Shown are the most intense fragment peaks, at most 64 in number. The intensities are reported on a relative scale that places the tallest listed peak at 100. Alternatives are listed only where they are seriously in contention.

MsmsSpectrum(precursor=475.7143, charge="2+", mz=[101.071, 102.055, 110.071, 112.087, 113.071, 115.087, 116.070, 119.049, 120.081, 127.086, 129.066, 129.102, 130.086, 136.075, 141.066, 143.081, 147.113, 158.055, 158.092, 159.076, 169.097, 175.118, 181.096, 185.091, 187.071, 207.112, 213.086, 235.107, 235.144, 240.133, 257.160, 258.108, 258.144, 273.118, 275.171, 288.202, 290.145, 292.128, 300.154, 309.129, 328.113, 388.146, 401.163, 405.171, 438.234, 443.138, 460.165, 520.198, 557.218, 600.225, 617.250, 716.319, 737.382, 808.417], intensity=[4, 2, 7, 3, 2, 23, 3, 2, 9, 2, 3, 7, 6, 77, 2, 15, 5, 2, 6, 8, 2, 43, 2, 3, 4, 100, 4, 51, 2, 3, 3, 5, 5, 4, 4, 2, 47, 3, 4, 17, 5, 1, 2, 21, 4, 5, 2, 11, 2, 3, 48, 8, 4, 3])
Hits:
- AYVPDDDR	very high, 99%
Modified residues: none
Molecular formula: C40H59N11O16
Precursor mass error: -0.1 ppm
Bonds covered: 6 of 7
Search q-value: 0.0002
Protein: Pro-epidermal growth factor (Egf, P07522)
Taxon: Rattus norvegicus
Residues the ladder does not order: A1-Y2
Fragment ions:
a2: 207.112
imm Y: 136.075
b2: 235.107
y5: 617.250
y2: 290.145
y1: 175.118
y3: 405.171
y5^2: 309.129
y4: 520.198
y6: 716.319
y1-NH3: 158.092
internal-PDD: 328.113
internal-PDDD: 443.138
internal-PD: 213.086
y2-NH3: 273.118
imm R-NH3: 112.087
y5-NH3: 600.225
internal-PD-CO: 185.091
y3-NH3: 388.146

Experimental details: Biological source: Rattus norvegicus. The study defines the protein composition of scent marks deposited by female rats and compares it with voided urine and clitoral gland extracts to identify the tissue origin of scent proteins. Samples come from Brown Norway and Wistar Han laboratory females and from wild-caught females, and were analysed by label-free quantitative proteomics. Conditions of this sample: method: nanoLC-MS/MS, data-dependent acquisition, label-free. Enzymatic digestion was performed using trypsin.